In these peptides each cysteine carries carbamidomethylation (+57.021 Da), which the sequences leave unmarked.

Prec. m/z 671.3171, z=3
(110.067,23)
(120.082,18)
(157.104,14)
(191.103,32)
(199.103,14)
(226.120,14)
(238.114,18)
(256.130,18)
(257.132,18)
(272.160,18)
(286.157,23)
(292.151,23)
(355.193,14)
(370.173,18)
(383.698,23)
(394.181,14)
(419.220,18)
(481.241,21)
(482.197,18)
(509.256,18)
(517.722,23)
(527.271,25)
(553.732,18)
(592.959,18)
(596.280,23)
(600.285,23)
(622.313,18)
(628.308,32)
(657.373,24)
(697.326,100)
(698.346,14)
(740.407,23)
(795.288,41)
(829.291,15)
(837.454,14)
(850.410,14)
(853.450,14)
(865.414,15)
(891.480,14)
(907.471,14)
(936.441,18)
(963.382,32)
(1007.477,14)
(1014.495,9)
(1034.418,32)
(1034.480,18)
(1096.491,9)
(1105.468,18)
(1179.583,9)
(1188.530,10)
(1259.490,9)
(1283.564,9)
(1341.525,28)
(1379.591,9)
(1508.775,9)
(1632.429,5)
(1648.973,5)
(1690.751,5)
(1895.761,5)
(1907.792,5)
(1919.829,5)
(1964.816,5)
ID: REIGGDS(+79.97)PAAATTAATVATTA
Conf.: good, 90%
Other candidates: none in contention
Modified residues: phosphorylation on S7; Calculated monoisotopic mass: 2010.9259 Da; Matched intensity: 38%; Cleavages seen: 7 of 20; Order not fixed by the main ion series: R1-D6, P8-A9, T12-A18, T20-A21
Assigned peaks:
(110.067,23) <unassigned>
(120.082,18) <unassigned>
(157.104,14) <unassigned>
(191.103,32) <y(2)>
(199.103,14) <unassigned>
(226.120,14) <unassigned>
(238.114,18) <unassigned>
(256.130,18) <unassigned>
(257.132,18) <unassigned>
(272.160,18) <internal-ATV>
(286.157,23) <unassigned>
(292.151,23) <y(3)>
(355.193,14) <unassigned>
(370.173,18) <unassigned>
(383.698,23) <unassigned>
(394.181,14) <unassigned>
(419.220,18) <unassigned>
(481.241,21) <unassigned>
(482.197,18) <b(9)++>
(509.256,18) <unassigned>
(517.722,23) <b(10)++>
(527.271,25) <unassigned>
(553.732,18) <unassigned>
(592.959,18) <unassigned>
(596.280,23) <unassigned>
(600.285,23) <unassigned>
(622.313,18) <unassigned>
(628.308,32) <b(6)>
(657.373,24) <unassigned>
(697.326,100) <b(7)-H3PO4>
(698.346,14) <unassigned>
(740.407,23) <unassigned>
(795.288,41) <b(7)>
(829.291,15) <unassigned>
(837.454,14) <unassigned>
(850.410,14) <unassigned>
(853.450,14) <unassigned>
(865.414,15) <b(9)-H3PO4>
(891.480,14) <unassigned>
(907.471,14) <y(10)>
(936.441,18) <b(10)-H3PO4>
(963.382,32) <b(9)>
(1007.477,14) <b(11)-H3PO4>
(1014.495,9) <unassigned>
(1034.418,32) <b(10)>
(1034.480,18) <unassigned>
(1096.491,9) <unassigned>
(1105.468,18) <b(11)>
(1179.583,9) <unassigned>
(1188.530,10) <unassigned>
(1259.490,9) <unassigned>
(1283.564,9) <unassigned>
(1341.525,28) <unassigned>
(1379.591,9) <unassigned>
(1508.775,9) <unassigned>
(1632.429,5) <unassigned>
(1648.973,5) <unassigned>
(1690.751,5) <unassigned>
(1895.761,5) <unassigned>
(1907.792,5) <unassigned>
(1919.829,5) <unassigned>
(1964.816,5) <unassigned>

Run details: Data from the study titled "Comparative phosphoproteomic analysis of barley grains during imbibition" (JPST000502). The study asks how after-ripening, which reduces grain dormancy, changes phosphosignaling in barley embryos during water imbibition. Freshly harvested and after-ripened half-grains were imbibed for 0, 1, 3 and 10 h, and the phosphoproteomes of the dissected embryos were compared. Conditions of this sample: organism: Hordeum vulgare; strain: Golden Promise; material: embryo; extract: phosphopeptide enrichment (HAMMOC, titania). Protease: trypsin. MS/MS acquired on TripleTOF 5600.